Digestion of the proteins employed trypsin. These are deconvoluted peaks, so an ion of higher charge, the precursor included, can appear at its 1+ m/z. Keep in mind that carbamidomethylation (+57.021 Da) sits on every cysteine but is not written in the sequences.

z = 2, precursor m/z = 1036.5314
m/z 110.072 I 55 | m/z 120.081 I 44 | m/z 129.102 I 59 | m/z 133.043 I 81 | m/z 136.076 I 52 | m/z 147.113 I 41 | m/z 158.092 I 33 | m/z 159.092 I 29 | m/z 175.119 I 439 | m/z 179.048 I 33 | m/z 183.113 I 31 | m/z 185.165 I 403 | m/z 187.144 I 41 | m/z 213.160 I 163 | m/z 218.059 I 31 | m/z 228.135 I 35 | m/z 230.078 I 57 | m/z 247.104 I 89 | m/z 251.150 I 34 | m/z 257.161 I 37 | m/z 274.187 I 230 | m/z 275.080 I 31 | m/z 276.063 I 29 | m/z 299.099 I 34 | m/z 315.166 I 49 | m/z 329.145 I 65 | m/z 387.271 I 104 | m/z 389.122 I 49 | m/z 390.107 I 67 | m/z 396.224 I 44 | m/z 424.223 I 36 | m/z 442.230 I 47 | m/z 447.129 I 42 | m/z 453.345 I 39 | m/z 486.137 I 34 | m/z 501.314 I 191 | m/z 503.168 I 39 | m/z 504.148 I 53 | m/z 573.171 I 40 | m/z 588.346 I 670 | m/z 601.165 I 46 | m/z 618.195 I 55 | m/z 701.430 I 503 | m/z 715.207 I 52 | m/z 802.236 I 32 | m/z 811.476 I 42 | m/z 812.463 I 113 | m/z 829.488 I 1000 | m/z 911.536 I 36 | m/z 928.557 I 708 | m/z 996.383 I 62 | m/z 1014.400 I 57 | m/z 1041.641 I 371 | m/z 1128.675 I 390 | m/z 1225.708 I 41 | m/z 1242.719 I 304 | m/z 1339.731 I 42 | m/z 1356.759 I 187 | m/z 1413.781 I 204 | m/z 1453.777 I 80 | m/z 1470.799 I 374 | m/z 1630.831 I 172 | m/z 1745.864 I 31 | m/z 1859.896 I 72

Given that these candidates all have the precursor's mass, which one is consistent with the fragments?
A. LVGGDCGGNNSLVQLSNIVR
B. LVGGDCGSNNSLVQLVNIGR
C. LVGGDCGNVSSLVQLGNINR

Chosen: A (LVGGDCGGNNSLVQLSNIVR). Matching the b and y ions to the spectrum gives 19 for A, 8 for B and 8 for C.

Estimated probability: 99%
Peak labels: {"829.488": "y7", "928.557": "y8", "588.346": "y5", "701.430": "y6", "175.119": "y1", "185.165": "a2", "1128.675": "y10", "1470.799": "y14", "1041.641": "y9", "1242.719": "y11", "274.187": "y2", "1413.781": "y13", "501.314": "y4", "1356.759": "y12", "1630.831": "y15", "213.160": "b2", "812.463": "y7-NH3", "387.271": "y3", "133.043": "C(cam) immonium", "1453.777": "y14-NH3", "1859.896": "y18", "390.107": "internal-GGDC", "329.145": "internal-VGGD", "230.078": "internal-GGD", "1014.400": "b11-NH3", "315.166": "internal-NSL", "389.122": "internal-CGGN", "442.230": "b5", "811.476": "y7-H2O", "1339.731": "y12-NH3", "257.161": "y2-NH3", "424.223": "b5-H2O", "911.536": "y8-NH3", "228.135": "internal-VQ", "158.092": "y1-NH3", "275.080": "internal-CGG", "1745.864": "y16", "218.059": "internal-CG", "276.063": "internal-DC"}